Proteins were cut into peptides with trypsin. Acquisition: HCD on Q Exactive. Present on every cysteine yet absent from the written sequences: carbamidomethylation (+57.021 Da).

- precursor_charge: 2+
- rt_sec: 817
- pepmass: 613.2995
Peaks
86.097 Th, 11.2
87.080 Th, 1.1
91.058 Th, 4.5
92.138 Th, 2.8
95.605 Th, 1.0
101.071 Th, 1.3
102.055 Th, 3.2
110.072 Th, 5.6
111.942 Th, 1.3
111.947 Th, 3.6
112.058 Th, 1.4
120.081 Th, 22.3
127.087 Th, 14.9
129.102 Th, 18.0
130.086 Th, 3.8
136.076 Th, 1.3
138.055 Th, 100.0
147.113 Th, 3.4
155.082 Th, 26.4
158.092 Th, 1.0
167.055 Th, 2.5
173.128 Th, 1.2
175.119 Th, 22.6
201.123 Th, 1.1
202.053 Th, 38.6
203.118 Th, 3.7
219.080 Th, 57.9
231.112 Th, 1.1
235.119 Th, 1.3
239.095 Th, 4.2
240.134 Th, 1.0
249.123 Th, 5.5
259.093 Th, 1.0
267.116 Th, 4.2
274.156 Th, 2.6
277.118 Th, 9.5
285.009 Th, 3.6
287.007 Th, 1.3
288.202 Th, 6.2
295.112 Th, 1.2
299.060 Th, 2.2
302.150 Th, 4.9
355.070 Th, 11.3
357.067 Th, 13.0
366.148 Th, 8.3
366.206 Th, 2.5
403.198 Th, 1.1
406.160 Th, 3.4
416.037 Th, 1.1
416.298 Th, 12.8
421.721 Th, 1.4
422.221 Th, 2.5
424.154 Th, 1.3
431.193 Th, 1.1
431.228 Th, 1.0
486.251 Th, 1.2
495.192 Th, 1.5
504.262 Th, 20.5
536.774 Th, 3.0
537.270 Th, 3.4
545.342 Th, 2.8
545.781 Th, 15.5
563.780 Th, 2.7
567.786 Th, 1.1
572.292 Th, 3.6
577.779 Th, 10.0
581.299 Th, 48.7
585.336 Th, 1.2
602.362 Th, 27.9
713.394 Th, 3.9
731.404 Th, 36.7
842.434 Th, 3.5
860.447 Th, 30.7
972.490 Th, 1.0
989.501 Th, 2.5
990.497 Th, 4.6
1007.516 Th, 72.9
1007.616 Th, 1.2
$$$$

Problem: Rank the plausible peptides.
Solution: AM[Oxidation]FEEGEKLR, probability 99%

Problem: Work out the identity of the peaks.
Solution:
1007.516 → y8
219.080 → b2
581.299 → precursor-CH4SO++
731.404 → y6
860.447 → y7
602.362 → y5
155.082 → b2-CH4SO
175.119 → y1
120.081 → immonium F
504.262 → y8++
545.781 → y9-CH4SO++
416.298 → y3
86.097 → immonium L/I
577.779 → y9++
277.118 → int FE
366.148 → b3
288.202 → y2
249.123 → int FE-CO
302.150 → b3-CH4SO
990.497 → y8-NH3
267.116 → int M[Oxidation]F-CO
713.394 → y6-H2O
842.434 → y7-H2O
406.160 → int FEE
102.055 → immonium E
545.342 → y4
366.206 → y6++
989.501 → y8-H2O
495.192 → b4
421.721 → y7-H2O++
424.154 → int M[Oxidation]FE
585.336 → y5-NH3
295.112 → int M[Oxidation]F
431.193 → b4-CH4SO
158.092 → y1-NH3
259.093 → int EE